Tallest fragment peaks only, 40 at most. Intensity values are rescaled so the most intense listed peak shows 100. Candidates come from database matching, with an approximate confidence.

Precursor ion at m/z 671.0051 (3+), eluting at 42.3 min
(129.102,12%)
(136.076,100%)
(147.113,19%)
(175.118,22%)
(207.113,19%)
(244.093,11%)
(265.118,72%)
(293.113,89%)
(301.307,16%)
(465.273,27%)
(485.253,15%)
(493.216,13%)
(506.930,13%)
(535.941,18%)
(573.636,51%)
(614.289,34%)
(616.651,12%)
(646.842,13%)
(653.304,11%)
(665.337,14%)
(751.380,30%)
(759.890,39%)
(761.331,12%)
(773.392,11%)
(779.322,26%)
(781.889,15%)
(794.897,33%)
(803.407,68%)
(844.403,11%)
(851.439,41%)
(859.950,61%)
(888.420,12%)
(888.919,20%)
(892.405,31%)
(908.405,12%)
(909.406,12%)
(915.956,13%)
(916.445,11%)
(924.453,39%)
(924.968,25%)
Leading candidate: YEISPEAYERRQNTVR (90%)
Modifications: none | Precursor mass error: +0.8 ppm | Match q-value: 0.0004 | From protein: Tubulin-folding cofactor B (Tbcb, Q9D1E6) | Protein positions: 107-122 | Precursor neutral mass: 2009.993 Da
Peak labels: 136.076 -> imm. Y; 175.118 -> y1; 265.118 -> a2; 293.113 -> b2; 465.273 -> y7^2+; 535.941 -> y13^3+; 573.636 -> y14^3+; 616.651 -> y15^3+; 646.842 -> y10^2+; 751.380 -> y12-NH3^2+; 759.890 -> y12^2+; 794.897 -> y13-NH3^2+; 803.407 -> y13^2+; 851.439 -> y14-NH3^2+; 859.950 -> y14^2+; 915.956 -> y15-NH3^2+

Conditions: organism=Mus musculus. Sample conditions: strain: C57BL/10J; extract: SDS lysate, MED FASP LysC and trypsin digest. Proteins were digested with trypsin. Instrument: Q Exactive HF; fragmentation: HCD.